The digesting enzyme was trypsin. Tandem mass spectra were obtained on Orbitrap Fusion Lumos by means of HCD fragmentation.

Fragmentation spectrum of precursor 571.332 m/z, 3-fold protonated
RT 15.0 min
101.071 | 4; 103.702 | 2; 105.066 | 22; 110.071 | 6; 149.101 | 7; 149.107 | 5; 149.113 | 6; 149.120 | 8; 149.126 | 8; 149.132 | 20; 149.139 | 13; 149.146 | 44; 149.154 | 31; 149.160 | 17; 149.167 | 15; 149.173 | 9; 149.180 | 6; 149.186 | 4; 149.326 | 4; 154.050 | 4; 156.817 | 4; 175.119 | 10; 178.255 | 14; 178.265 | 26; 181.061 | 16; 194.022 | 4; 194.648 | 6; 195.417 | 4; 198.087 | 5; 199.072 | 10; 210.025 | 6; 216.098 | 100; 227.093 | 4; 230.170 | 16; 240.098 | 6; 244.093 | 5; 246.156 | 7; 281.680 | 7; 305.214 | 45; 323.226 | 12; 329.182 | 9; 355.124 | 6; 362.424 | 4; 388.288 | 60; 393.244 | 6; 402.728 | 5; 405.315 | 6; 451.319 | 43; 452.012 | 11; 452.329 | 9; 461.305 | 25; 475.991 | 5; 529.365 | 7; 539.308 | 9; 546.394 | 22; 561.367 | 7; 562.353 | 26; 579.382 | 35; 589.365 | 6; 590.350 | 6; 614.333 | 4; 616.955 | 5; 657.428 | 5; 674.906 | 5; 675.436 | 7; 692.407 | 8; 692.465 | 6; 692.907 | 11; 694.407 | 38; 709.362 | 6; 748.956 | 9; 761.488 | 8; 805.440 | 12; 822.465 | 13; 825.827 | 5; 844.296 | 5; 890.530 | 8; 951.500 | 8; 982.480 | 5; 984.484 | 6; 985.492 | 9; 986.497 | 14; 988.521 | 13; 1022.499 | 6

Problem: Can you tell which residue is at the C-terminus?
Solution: K, that is, lysine.

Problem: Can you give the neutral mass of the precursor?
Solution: 1710.974 Da; that is (m/z − 1.00728) times 3.

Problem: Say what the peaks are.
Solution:
y(1): 451.319
y(2): 579.382
y(3): 694.407
y(4): 822.465
y(5): 951.500
y(6) 2+: 692.407
y(7) 2+: 748.956
b(2): 216.098
b(3): 329.182
b(4): 761.488
b(5): 890.530
y(2)-H2O: 561.367
y(2)-NH3: 562.353
y(2)-NH3 2+: 281.680
y(4)-NH3: 805.440
y(4)-H2O 2+: 402.728
b(2)-H2O: 198.087
b(2)-NH3: 199.072
internal-LK[TMTpro]E-H2O: 657.428
internal-LK[TMTpro]E: 675.436
immonium Q: 101.071
tag ion: 305.214
y(6) 2+ isotope: 692.907

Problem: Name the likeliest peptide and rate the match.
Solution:
  SQLK[TMTpro]EQDQK[TMTpro] | confident

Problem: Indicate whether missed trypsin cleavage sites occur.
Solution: No cut occurred after K4, so the count is 1.

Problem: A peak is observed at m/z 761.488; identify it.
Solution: The ion observed at m/z 761.488 is b(4). It represents the first 4 residues (SQLK), charge 1+.

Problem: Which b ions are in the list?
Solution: b2, b3, b4 and b5.